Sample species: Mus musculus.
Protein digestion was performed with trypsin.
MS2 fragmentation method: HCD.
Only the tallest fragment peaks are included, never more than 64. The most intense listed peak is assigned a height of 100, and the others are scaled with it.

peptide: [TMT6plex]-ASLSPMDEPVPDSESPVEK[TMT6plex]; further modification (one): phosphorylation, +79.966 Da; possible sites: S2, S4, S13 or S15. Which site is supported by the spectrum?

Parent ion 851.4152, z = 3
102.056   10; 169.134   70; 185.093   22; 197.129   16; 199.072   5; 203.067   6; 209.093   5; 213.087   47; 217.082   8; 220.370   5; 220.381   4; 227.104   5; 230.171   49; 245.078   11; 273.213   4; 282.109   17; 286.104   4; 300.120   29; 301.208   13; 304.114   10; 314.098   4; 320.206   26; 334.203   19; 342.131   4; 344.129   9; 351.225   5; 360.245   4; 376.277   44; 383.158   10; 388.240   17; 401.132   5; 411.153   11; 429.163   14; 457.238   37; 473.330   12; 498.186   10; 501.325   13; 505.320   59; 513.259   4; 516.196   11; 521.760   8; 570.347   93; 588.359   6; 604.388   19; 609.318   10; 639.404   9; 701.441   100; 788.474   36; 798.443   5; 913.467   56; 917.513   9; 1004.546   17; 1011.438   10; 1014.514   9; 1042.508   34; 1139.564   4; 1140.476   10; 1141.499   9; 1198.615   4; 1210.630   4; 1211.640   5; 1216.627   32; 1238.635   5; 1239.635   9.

The evidence from b2 at 388.240 and b3 at 501.325 fits S4 and not S2. ion(s): y7 at 1004.546, b7 at 1011.438 and y9 at 1216.627 | fits: S4 | does not fit: S13. Ion(s) y5 at 788.474, y7 at 1004.546 and y9 at 1216.627: match for S4, no match for S15. Site: S4. Peptide: [TMT6plex]-ASLS[Phospho]PMDEPVPDSESPVEK[TMT6plex].

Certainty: high, 99%
Peak identities:
* 102.056 = imm. E
* 169.134 = PV-CO internal
* 185.093 = SP internal
* 197.129 = PV internal
* 199.072 = SE-H2O internal
* 203.067 = DS internal
* 209.093 = EP-H2O internal
* 213.087 = PD internal
* 217.082 = SE internal
* 227.104 = EP internal
* 230.171 = cleaved tag
* 245.078 = DE internal
* 273.213 = a1
* 282.109 = PDS-H2O internal
* 286.104 = SES-H2O internal
* 300.120 = PDS internal
* 301.208 = b1
* 304.114 = SES internal
* 342.131 = DEP internal
* 344.129 = PMD internal
* 351.225 = y4(2+)
* 360.245 = a2
* 376.277 = y1
* 388.240 = b2
* 429.163 = PDSE internal
* 473.330 = a3
* 501.325 = b3
* 505.320 = y2
* 516.196 = PDSES internal
* 570.347 = b4-H3PO4
* 604.388 = y3
* 701.441 = y4
* 788.474 = y5
* 798.443 = b6-H3PO4
* 913.467 = b7-H3PO4
* 917.513 = y6
* 1004.546 = y7
* 1011.438 = b7
* 1042.508 = b8-H3PO4
* 1139.564 = b9-H3PO4
* 1198.615 = y9-H2O
* 1216.627 = y9
* 1238.635 = b10-H3PO4